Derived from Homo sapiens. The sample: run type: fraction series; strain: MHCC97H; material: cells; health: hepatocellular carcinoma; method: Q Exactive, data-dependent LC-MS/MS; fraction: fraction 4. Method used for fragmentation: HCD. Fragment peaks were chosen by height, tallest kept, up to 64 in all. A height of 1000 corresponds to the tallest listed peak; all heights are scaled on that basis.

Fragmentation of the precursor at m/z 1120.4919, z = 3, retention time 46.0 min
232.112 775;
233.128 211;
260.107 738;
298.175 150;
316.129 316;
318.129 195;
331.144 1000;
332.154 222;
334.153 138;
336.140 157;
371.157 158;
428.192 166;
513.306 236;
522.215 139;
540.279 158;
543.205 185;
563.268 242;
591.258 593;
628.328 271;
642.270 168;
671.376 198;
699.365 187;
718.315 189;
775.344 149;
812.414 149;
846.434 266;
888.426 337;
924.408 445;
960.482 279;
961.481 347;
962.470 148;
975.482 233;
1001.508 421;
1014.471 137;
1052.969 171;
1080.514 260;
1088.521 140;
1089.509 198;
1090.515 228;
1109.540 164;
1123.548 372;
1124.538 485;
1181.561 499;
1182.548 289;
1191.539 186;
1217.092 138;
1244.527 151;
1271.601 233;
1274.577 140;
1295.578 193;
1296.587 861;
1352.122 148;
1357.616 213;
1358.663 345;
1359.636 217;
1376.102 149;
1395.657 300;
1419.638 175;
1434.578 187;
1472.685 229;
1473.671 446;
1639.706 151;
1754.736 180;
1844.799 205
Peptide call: C[Carbamidomethyl]VAPYPSLLSSEDNADDEVDTRPASFWETS with an M+1 precursor
Estimated probability: 60%
Other contenders: C[Carbamidomethyl]VAPYPSLLSSEDN[Deamidated]ADDEVDTRPASFWETS (confidence 25%)
Deamidation and a 13C precursor both add about 1 Da.
Protein: Hepatocyte growth factor receptor (MET, P08581)
Fragment ions (first sequence): {"336.140": "y3", "522.215": "y4", "924.408": "y8", "1080.514": "y9", "1181.561": "y10", "1296.587": "y11", "1395.657": "y12", "1639.706": "y14", "1754.736": "y15", "260.107": "b2", "331.144": "b3", "428.192": "b4", "591.258": "b5", "775.344": "b7", "888.426": "b8", "1001.508": "b9", "1419.638": "b13", "318.129": "y3-H2O", "1376.102": "y25-NH3++", "232.112": "a2", "563.268": "a5", "298.175": "PSL internal", "316.129": "WE internal", "334.153": "FW internal", "671.376": "PYPSLL internal", "718.315": "PASFWE internal"}